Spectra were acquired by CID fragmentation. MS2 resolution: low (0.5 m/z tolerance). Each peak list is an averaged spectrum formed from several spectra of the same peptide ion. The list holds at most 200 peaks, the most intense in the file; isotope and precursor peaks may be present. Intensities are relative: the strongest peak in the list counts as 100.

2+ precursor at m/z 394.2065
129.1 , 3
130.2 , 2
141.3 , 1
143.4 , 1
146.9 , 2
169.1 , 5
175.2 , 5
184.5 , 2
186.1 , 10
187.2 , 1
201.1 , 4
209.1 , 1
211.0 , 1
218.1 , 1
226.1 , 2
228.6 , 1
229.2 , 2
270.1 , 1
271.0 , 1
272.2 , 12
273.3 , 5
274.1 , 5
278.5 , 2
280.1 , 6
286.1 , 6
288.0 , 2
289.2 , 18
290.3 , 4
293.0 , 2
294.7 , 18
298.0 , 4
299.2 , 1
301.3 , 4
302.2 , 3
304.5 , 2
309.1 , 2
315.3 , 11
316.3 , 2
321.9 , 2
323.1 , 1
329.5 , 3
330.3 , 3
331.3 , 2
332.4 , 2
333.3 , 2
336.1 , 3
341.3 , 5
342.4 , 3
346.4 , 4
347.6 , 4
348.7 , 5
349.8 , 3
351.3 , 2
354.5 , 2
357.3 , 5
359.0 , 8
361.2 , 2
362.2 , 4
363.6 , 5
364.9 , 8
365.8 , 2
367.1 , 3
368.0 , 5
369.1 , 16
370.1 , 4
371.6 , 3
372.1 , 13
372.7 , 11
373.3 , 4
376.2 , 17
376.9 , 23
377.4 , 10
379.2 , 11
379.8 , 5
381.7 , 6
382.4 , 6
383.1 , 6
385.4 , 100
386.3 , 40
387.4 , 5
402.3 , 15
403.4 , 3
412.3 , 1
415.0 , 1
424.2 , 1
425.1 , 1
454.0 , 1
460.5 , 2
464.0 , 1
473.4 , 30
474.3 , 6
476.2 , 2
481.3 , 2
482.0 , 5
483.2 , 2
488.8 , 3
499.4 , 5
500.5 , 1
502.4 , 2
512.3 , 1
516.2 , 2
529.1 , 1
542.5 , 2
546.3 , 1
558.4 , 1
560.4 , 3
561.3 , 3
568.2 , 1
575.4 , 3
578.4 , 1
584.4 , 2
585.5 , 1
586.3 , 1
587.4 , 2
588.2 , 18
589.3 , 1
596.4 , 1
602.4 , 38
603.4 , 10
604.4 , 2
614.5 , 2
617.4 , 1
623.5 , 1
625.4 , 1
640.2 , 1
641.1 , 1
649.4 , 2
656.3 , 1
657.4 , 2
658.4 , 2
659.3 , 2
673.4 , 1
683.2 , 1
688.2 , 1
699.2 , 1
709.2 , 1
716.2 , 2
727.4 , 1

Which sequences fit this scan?
#1 ANEAINR - 99%

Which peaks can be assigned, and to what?
175.2 (y1 +R), 289.2 (y2 +N), 402.3 (y3 +I), 473.4 (y4 +A), 602.4 (y5 +E), 359.0 (y6++ +N), 186.1 (b2 +AN), 315.3 (b3 +E), 499.4 (b5 +AI), 272.2 (y2-NH3), 169.1 (b2-NH3), 369.1 (b4-NH3), 385.4 (p-H2O++), 370.1 (b4-NH3 13C), 403.4 (y3 13C), 474.3 (y4 13C), 500.5 (b5 13C), 603.4 (y5 13C)

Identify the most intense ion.
The peak at m/z 385.4 belongs to p-H2O++, i.e. the whole peptide after loss of water.